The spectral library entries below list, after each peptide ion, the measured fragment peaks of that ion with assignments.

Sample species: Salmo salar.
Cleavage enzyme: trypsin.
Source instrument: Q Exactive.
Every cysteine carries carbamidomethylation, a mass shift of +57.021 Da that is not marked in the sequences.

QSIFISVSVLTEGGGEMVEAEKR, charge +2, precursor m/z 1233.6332
168.065 15; 175.118 14 "y1"; 187.070 16 "EG internal"; 204.086 49
216.098 18 "b2"; 311.171 34 "b3-H2O"; 316.107 33; 329.182 41 "b3"
337.154 31; 348.192 32 "SIF internal"; 360.192 19; 428.211 9
458.237 31 "b4-H2O"; 459.224 46 "b4-NH3"; 476.251 36 "b4"; 479.258 35
543.321 8; 549.246 17; 572.313 18 "b5-NH3"; 589.339 12 "b5"
631.335 10; 632.332 12 "y5"; 644.343 17; 660.266 13
712.836 11; 731.382 11; 733.312 13; 743.321 9
824.375 12; 862.452 16 "b8"; 952.465 16; 976.543 13
1023.557 11; 1051.613 36; 1105.524 27 "y10"; 1141.467 12
1162.545 88 "y11"; 1260.658 12; 1291.580 43 "y12"; 1392.636 100 "y13"
1424.632 15; 1505.726 85 "y14"; 1604.787 16 "b16"; 1605.809 37
1691.813 76 "y16"; 1728.746 11; 1790.902 34 "y17"; 1877.913 63 "y18"
Confidence: confident, 99%

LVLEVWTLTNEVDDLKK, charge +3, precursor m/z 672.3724
157.068 9; 159.092 26 "Imm-W"; 185.165 100 "a2"; 201.123 9
210.025 17; 212.041 20; 213.160 48 "b2"; 232.140 14
243.134 60 "LE internal"; 270.123 8; 275.208 9 "y2"; 286.155 10 "VW internal"
318.119 6; 326.244 7 "b3"; 342.203 25 "VLE internal"; 345.141 6 "TNE internal"
355.125 7; 358.111 5; 383.204 5; 387.201 5 "VWT internal"
388.290 11 "y3"; 455.284 6 "b4"; 480.221 5; 490.276 7
498.234 5; 503.320 13 "y4"; 528.281 5 "LEVW internal"; 531.279 5 "y9^2"
587.820 4 "y10^2"; 601.330 3 "y5-NH3"; 611.317 5; 617.359 5
618.348 17 "y5"; 629.331 6 "y11-H2O^2"; 638.338 4 "y11^2"; 641.305 7
686.349 22; 717.417 14 "y6"; 722.875 6 "y12-NH3^2"; 731.381 6 "y12^2"
731.885 6 "y12^2 M+1"; 787.354 5; 788.369 6; 846.461 13 "y7"
871.422 16; 915.435 8; 916.433 10; 943.478 3 "y8-NH3"
960.502 21 "y8"; 984.493 6; 1029.509 3; 1030.511 5
1044.519 5 "y9-NH3"; 1052.494 5; 1061.546 39 "y9"; 1123.529 5
1157.620 4 "y10-NH3"; 1171.558 5; 1174.632 23 "y10"; 1257.676 3 "y11-H2O"
1258.665 5 "y11-NH3"; 1275.682 33 "y11"; 1461.767 10 "y12"; 1560.823 4 "y13"
Confidence: confident, 99%

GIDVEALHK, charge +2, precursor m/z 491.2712
171.112 57 "b2"; 183.149 73; 187.108 53; 211.144 41
218.150 54; 266.160 55 "y2-H2O"; 272.172 44; 284.171 100 "y2"
287.135 60; 335.149 26; 344.144 26 "DVE internal"; 397.255 19 "y3"
415.181 49 "DVEA internal"; 420.226 21; 468.293 35 "y4"; 487.194 25
497.214 21; 528.267 17; 532.264 20; 558.229 59
579.324 17 "y5-H2O"; 597.335 52 "y5"; 635.318 22; 636.323 34
637.322 37; 689.271 30; 696.403 29 "y6"; 749.401 8
750.400 9; 775.315 60; 811.431 92 "y7"; 845.387 15
846.351 73; 852.415 5
Confidence: confident, 99%